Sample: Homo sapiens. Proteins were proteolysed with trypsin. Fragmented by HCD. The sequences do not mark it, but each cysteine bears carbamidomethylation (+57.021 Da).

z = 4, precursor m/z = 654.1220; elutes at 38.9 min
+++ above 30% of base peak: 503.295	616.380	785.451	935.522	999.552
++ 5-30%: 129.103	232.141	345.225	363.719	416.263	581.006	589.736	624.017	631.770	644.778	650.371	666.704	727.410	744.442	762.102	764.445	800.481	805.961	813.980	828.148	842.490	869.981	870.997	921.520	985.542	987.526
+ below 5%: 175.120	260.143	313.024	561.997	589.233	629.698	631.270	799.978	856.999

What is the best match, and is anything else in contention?
- MKAVVQRVTRASVTVGGEQISAIGR [99%]

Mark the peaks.
175.120 [y(1)], 232.141 [y(2)], 345.225 [y(3)], 416.263 [y(4)], 503.295 [y(5)], 616.380 [y(6)], 744.442 [y(7)], 987.526 [y(10)], 785.451 [y(23)³⁺], 828.148 [y(24)³⁺], 260.143 [b(2)], 764.445 [b(14)²⁺], 813.980 [b(15)²⁺], 842.490 [b(16)²⁺], 561.997 [b(16)³⁺], 870.997 [b(17)²⁺], 581.006 [b(17)³⁺], 935.522 [b(18)²⁺], 624.017 [b(18)³⁺], 999.552 [b(19)²⁺], 666.704 [b(19)³⁺], 727.410 [y(7)-NH3], 363.719 [y(7)-H2O²⁺]

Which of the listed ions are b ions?
b2, b14, b15, b16, b17, b18 and b19.

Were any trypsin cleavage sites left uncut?
The number of missed sites is 3: after K2, R7 and R10.